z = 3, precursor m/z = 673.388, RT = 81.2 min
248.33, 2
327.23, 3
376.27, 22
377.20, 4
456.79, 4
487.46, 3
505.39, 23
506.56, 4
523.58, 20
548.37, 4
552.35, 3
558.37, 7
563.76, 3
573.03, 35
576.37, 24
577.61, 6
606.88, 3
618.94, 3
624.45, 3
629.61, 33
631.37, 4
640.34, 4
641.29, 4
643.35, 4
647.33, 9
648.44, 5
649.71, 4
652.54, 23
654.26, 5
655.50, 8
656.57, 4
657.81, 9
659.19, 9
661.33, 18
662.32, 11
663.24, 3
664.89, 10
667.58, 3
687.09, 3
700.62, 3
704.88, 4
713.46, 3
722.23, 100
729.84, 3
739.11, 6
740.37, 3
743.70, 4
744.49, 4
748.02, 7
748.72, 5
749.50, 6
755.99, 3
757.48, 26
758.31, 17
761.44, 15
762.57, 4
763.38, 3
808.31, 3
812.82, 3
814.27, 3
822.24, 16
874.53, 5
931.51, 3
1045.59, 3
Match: (+229.16)-SATK(+42.01)VTADVINAAEK(+229.16) [high, 99%]
Mods: a TMT 6/10/11-plex tag on the N-terminus, acetylation on K4 and a TMT 6/10/11-plex tag on K15; Bond coverage: 7 of 14; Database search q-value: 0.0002; Protein: D-3-phosphoglycerate dehydrogenase (PHGDH, O43175); Location: 55-69; Species: Homo sapiens
Peak labels:
248.33, 2 unassigned
327.23, 3 unassigned
376.27, 22 y1
377.20, 4 y1 iso1
456.79, 4 unassigned
487.46, 3 unassigned
505.39, 23 y2
506.56, 4 y2 iso1
523.58, 20 b8++
548.37, 4 unassigned
552.35, 3 unassigned
558.37, 7 y3-H2O
563.76, 3 unassigned
573.03, 35 b9++
576.37, 24 y3
577.61, 6 unassigned
606.88, 3 unassigned
618.94, 3 unassigned
624.45, 3 unassigned
629.61, 33 b10++
631.37, 4 unassigned
640.34, 4 unassigned
641.29, 4 unassigned
643.35, 4 unassigned
647.33, 9 y4
648.44, 5 y4 iso1
649.71, 4 unassigned
652.54, 23 unassigned
654.26, 5 unassigned
655.50, 8 unassigned
656.57, 4 unassigned
657.81, 9 unassigned
659.19, 9 unassigned
661.33, 18 unassigned
662.32, 11 unassigned
663.24, 3 unassigned
664.89, 10 unassigned
667.58, 3 unassigned
687.09, 3 unassigned
700.62, 3 unassigned
704.88, 4 unassigned
713.46, 3 unassigned
722.23, 100 b12++
729.84, 3 unassigned
739.11, 6 unassigned
740.37, 3 unassigned
743.70, 4 unassigned
744.49, 4 unassigned
748.02, 7 unassigned
748.72, 5 unassigned
749.50, 6 unassigned
755.99, 3 unassigned
757.48, 26 b13++
758.31, 17 unassigned
761.44, 15 y5
762.57, 4 y5 iso1
763.38, 3 unassigned
808.31, 3 unassigned
812.82, 3 unassigned
814.27, 3 unassigned
822.24, 16 b14++
874.53, 5 y6
931.51, 3 unassigned
1045.59, 3 b8

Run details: Taxonomy: Homo sapiens. The peptides come from proteins digested with trypsin. Instrument and fragmentation method: Orbitrap Fusion, CID. Expect fragment mass errors of up to 0.5 m/z.